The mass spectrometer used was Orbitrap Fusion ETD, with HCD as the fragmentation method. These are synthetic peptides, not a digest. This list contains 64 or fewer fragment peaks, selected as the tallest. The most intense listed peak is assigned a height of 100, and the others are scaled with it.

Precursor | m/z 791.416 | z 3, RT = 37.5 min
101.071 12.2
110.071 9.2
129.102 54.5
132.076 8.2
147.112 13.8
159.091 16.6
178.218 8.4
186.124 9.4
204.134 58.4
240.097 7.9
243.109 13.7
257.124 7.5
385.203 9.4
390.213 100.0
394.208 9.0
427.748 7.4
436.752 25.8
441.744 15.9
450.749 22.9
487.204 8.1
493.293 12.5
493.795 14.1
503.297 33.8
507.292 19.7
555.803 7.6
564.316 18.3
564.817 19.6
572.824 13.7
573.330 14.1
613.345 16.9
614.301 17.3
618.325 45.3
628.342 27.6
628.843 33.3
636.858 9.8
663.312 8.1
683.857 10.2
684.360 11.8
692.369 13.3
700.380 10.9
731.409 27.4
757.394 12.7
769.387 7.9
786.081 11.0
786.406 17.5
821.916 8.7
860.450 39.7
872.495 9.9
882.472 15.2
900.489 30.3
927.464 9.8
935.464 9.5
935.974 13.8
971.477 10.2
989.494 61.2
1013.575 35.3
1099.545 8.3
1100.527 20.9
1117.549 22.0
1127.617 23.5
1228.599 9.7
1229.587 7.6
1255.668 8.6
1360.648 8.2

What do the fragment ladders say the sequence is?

The neutral mass calculated from the precursor m/z 791.416 and charge 3+ is 2371.226 Da.

y ions, from the C-terminus, starting at water plus a proton (19.018):
y1 147.112: +128.094 = K
y2 204.134: +57.022 = G
y3 390.213: +186.079 = W
y4 503.297: +113.084 = L/I
y5 618.325: +115.028 = D
y6 731.409: +113.084 = L/I
y7 860.450: +129.041 = E
y8 989.494: +129.044 = E
y9 1117.549: +128.055 = Q
From the final y ion to the whole peptide (MH+): 1254.68 = an unassigned stretch

b ions in order from the N-terminus, measured from a proton (1.007):
b(n) 613.345: +612.338 = an unassigned stretch
b(n) 700.380: +87.035 = S
b(n) 900.489: +200.109 = a gap that fits L/I + S, or T + V (order open)
b(n) 1013.575: +113.086 = L/I
b(n) 1127.617: +114.042 = N
b(n) 1255.668: +128.051 = Q

Reading, N- to C-terminus: [612.338 Da]S[200.109 Da]LNQQEELDLWGK (unresolved stretches are given as masses). Each L may be isoleucine.

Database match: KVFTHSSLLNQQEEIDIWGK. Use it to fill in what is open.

612.338 = KVFTH (calculated 612.338)
200.109 = SL (calculated 200.116)
Total: 2371.217 Da calculated, 2371.226 Da from the precursor.

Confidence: 99%
Assignments: 147.11 y1; 204.13 y2; 390.21 y3; 503.30 y4; 618.33 y5; 731.41 y6; 860.45 y7; 989.49 y8; 1117.55 y9; 613.35 b5; 700.38 b6; 394.21 b7 2+; 900.49 b8; 450.75 b8 2+; 1013.58 b9; 507.29 b9 2+; 1127.62 b10; 564.32 b10 2+; 1255.67 b11; 628.34 b11 2+; 692.37 b12 2+; 935.46 b16 2+; 129.10 y1-H2O; 186.12 y2-H2O; 971.48 y8-H2O; 1099.55 y9-H2O; 1100.53 y9-NH3; 614.30 y10-H2O 2+; 385.20 b7-H2O 2+; 441.74 b8-H2O 2+; 555.80 b10-NH3 2+; 683.86 b12-NH3 2+; 872.50 a8; 243.11 int(NQ); 257.12 int(QQ); 487.20 int(EEID); 101.07 imm(Q); 110.07 imm(H); 159.09 imm(W); 564.82 b10 2+ isotope; 628.84 b11 2+ isotope; 684.36 b12-NH3 2+ isotope; 935.97 b16 2+ isotope